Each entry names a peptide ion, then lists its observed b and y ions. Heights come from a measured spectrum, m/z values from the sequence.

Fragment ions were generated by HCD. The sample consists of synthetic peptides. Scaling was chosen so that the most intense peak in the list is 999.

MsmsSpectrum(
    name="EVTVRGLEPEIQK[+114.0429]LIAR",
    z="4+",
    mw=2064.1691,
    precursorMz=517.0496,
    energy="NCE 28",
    mz=[175.119,229.118,246.156,357.735,359.240,394.572,421.764,472.324,478.306,542.827,546.321,579.344,591.354,607.347,613.027,646.049,655.875,714.462,740.928,842.521,884.484,955.605,1084.647],
    intensity=[50,30,110,50,160,100,40,140,80,10,90,60,999,50,280,20,30,110,10,100,20,60,10],
    label=["y1","b2","y2","y5 2+","y3","y9 3+","y6 2+","y4","y7 2+","y8 2+","y13 3+","y14 3+","y9 2+","b15 3+","y15 3+","y16 3+","y10 2+","y5","y12 2+","y6","b8","y7","y8"]
)

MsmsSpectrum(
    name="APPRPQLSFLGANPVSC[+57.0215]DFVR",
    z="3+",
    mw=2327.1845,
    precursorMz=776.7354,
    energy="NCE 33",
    mz=[169.097,175.119,266.150,274.187,380.727,421.256,422.251,424.243,490.237,497.777,519.304,536.283,554.319,582.830,618.348,647.362,675.370,696.313,723.896,760.446,783.345,847.478,882.414,979.467,994.547,1080.555,1093.510,1107.631,1164.652,1221.568,1235.690,1334.652,1349.732],
    intensity=[90,150,10,40,20,260,90,80,290,110,40,110,60,200,50,30,50,120,20,60,689,120,230,999,260,80,180,110,120,170,110,30,150],
    label=["b2","y1","b3","y2","b7 2+","y3","b4","b8 2+","y8 2+","b9 2+","b5","y4","b10 2+","b11 2+","b12 2+","b6","b13 2+","y5","b14 2+","b7","y6","b8","y7","y8","b9","y19 2+","y9","b10","b11","y11","b12","y12","b13"]
)

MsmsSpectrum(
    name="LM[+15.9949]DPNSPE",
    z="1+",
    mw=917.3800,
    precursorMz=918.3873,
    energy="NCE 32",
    mz=[245.113,261.127,332.145,376.154,543.241,587.249,658.268,674.281],
    intensity=[749,290,539,899,999,200,380,899],
    label=["y2","b2","y3","b3","y5","b5","y6","b6"]
)

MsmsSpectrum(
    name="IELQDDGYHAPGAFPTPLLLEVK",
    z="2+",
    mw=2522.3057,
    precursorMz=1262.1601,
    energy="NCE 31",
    mz=[147.113,243.134,246.181,356.218,375.224,488.308,601.392,757.849,806.376,811.529,856.899,905.499,934.415,961.968,963.012,1009.629,1018.510,1071.474,1141.097,1142.511,1156.698,1284.756,1367.623,1381.809,1452.846,1514.691,1589.905,1712.792],
    intensity=[50,170,170,100,60,180,120,80,40,290,40,50,110,110,50,270,40,500,50,659,110,40,130,999,240,290,110,110],
    label=["y1","b2","y2","b3","y3","y4","y5","b14 2+","b15 2+","y7","b16 2+","y17 2+","b8","b18 2+","y18 2+","y9","b19 2+","b9","y21 2+","b10","y10","y12","b13","y13","y14","b14","y15","b16"]
)

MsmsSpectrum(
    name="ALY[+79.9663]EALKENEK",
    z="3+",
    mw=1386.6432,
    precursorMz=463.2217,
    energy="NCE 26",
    mz=[147.113,185.128,390.198,416.232,428.158,480.753,519.241,557.201,602.268,628.238,647.336,658.810,760.420,831.457],
    intensity=[50,70,20,60,20,30,50,40,999,40,70,450,30,30],
    label=["y1","b2","y3","y7 2+","b3","y8 2+","y4","b4","y9 2+","b5","y5","y10 2+","y6","y7"]
)

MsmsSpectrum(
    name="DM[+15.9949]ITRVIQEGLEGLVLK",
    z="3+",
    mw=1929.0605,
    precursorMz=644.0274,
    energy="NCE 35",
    mz=[147.113,260.197,263.070,317.155,359.265,366.689,376.154,386.252,423.231,472.349,487.260,529.371,543.314,551.782,580.292,633.302,658.413,727.440,732.371,777.964,828.519,834.506,845.455,957.562,973.514,1085.620,1102.556,1159.578],
    intensity=[679,739,909,400,230,320,90,30,110,30,180,470,30,140,180,280,509,120,519,589,579,999,490,380,130,170,50,140],
    label=["y1","y2","b2","b5 2+","y3","b6 2+","b3","y7 2+","b7 2+","y4","b8 2+","y5","y10 2+","b9 2+","b10 2+","b5","y6","y13 2+","b6","y14 2+","y8","y15 2+","b7","y9","b8","y10","b9","b10"]
)

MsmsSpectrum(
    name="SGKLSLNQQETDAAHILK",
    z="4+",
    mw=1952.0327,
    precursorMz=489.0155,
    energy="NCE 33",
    mz=[145.061,147.113,255.674,260.197,273.156,291.192,326.711,350.703,373.281,384.224,386.240,414.732,434.748,473.272,499.269,510.340,581.377,586.356,652.414,700.399,767.441,828.457,868.489,997.531],
    intensity=[210,849,170,729,220,160,320,330,420,400,470,130,350,999,60,629,659,679,719,250,579,40,430,170],
    label=["b2","y1","y4 2+","y2","b3","y5 2+","y6 2+","b7 2+","y3","y7 2+","b4","b8 2+","y8 2+","b5","y9 2+","y4","y5","b6","y6","b7","y7","b8","y8","y9"]
)

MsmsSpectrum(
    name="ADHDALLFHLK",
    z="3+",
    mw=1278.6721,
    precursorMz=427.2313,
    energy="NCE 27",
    mz=[147.113,187.071,199.132,220.082,255.601,260.197,272.666,312.143,324.130,329.208,368.685,385.750,397.256,439.157,478.782,510.194,510.749,544.324,547.311,567.291,604.825,623.278,657.408,736.362,770.492,841.529,883.431,956.556],
    intensity=[130,110,130,30,40,340,340,40,200,310,10,50,569,320,30,919,60,999,170,20,60,739,420,120,30,20,50,20],
    label=["y1","b2","y3 2+","b4 2+","b5 2+","y2","y4 2+","b6 2+","b3","y5 2+","b7 2+","y6 2+","y3","b4","y8 2+","b5","b9 2+","y4","y9 2+","b10 2+","y10 2+","b6","y5","b7","y6","y7","b8","y8"]
)

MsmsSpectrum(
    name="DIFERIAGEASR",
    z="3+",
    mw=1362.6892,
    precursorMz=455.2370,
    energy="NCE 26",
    mz=[229.118,333.188,430.241,494.762,519.252,568.296,590.289],
    intensity=[70,20,30,100,50,999,20],
    label=["b2","y3","y8 2+","y9 2+","y5","y10 2+","y6"]
)